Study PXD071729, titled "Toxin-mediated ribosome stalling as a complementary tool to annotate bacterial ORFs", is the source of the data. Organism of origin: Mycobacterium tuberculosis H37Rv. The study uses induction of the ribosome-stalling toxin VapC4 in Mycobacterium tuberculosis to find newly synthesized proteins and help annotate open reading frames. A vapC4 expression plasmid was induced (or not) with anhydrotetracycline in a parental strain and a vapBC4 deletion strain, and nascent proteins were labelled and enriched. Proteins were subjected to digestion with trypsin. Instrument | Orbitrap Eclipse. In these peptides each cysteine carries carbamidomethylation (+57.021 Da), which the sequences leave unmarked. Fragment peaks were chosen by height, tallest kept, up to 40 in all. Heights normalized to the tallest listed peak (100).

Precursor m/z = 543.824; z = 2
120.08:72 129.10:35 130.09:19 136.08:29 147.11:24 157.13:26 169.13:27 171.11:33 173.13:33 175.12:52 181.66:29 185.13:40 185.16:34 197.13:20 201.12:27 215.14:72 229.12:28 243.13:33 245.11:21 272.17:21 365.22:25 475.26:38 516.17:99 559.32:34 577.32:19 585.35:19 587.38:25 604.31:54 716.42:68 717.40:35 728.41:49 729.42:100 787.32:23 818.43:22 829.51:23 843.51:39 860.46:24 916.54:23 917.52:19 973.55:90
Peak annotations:
| m/z | ion |
|---|---|
| 129.10 | y1-H2O |
| 130.09 | y1-NH3 |
| 147.11 | y1 |
| 171.11 | b2 |
| 587.38 | y5 |
| 716.42 | y6 |
| 829.51 | y7 |
| 916.54 | y8 |
| 973.55 | y9 |
Best hit: LGSIELDLVK
Posterior probability: 99%
Could also be: nothing close
Modified residues: none; Chemical formula: C49H87N11O16; Calculated mass: 1085.6332 Da; Matched intensity: 23%; Bond coverage: 6 of 9; Source protein: DUF1707 domain-containing protein (Rv2862c, I6Y1W7); Protein's organism: Mycobacterium tuberculosis; Residues whose order the peaks leave open: L6-V9